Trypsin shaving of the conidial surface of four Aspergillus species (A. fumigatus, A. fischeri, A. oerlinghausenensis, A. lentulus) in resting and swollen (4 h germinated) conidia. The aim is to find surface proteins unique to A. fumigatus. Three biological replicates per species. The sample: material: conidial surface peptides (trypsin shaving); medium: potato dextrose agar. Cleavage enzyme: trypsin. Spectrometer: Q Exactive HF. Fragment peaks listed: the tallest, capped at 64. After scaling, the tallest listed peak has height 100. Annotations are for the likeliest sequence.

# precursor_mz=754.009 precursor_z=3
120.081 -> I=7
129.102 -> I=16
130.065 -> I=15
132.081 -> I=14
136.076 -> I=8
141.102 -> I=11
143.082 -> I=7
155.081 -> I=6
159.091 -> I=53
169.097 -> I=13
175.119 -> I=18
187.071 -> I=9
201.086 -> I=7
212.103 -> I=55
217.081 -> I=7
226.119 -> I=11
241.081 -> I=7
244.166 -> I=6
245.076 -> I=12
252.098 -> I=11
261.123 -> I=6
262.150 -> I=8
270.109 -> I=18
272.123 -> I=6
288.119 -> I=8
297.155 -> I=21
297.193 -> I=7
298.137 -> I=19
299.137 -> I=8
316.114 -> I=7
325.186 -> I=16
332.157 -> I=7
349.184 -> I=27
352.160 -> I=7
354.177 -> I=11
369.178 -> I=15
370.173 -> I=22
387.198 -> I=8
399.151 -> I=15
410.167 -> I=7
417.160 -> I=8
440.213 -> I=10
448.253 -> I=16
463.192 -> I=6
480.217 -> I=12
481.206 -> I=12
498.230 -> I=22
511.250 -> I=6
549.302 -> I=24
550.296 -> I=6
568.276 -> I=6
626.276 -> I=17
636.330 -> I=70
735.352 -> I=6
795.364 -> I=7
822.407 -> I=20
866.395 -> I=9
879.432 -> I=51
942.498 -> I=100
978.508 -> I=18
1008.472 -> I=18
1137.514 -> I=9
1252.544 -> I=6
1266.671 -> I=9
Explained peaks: 175.119 = y1; 262.150 = y2; 349.184 = y3; 448.253 = y4; 549.302 = y5; 636.330 = y6; 822.407 = y7; 879.432 = y8; 440.213 = y8++; 1137.514 = y10; 299.137 = b4; 370.173 = b5; 498.230 = b6; 795.364 = b9; 866.395 = b10; 1008.472 = b12; 1252.544 = b14; 332.157 = y3-NH3; 352.160 = b5-H2O; 480.217 = b6-H2O; 481.206 = b6-NH3; 141.102 = int. PA-CO; 143.082 = int. AA; 155.081 = int. GP; 169.097 = int. PA; 187.071 = int. AD; 201.086 = int. AE; 212.103 = int. GGP; 217.081 = int. DE-CO; 226.119 = int. QP; 245.076 = int. DE; 272.123 = int. AEA; 297.155 = int. PAQ; 316.114 = int. ADE; 354.177 = int. GPAQ; 369.178 = int. PAEA; 511.250 = int. PAEAAA; 159.091 = W immonium
Hits:
1. SGGPAQPAEAAADEEGWSTVSSR (confidence 0.99)
Chemical formula: C93H142N28O38; Calculated mass: 2259.0040 Da; Explained intensity: 64%; Bonds covered: 16 of 22